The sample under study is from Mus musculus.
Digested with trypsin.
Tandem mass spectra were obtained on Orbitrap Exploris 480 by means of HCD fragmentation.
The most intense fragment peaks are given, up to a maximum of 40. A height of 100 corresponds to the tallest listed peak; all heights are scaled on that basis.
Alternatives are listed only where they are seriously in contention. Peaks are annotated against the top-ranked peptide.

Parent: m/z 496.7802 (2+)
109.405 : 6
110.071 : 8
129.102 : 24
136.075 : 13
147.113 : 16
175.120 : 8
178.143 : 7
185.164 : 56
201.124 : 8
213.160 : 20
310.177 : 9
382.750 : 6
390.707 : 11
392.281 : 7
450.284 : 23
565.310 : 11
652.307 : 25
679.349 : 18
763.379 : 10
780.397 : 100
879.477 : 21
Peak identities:
- 147.113: y1 +K
- 450.284: y3 +FR
- 565.310: y4 +D
- 679.349: y5 +N
- 780.397: y6 +T
- 390.707: y6 2+
- 879.477: y7 +V
- 213.160: b2 +IV
- 129.102: y1-H2O
- 763.379: y6-NH3
- 185.164: a2
- 201.124: internal VT
Peptide candidates:
#1 IVTNDFRK | 99%
PTMs: none; Molecular formula: C44H73N13O13; Calculated mass: 991.5451 Da; Intensity explained: 78%; Bond coverage: 6 of 7; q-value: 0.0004; Protein match: Lysosomal Pro-X carboxypeptidase (Prcp, Q7TMR0); Location: 219-226; Precursor neutral mass: 991.546 Da; Residues whose order the peaks leave open: F6-R7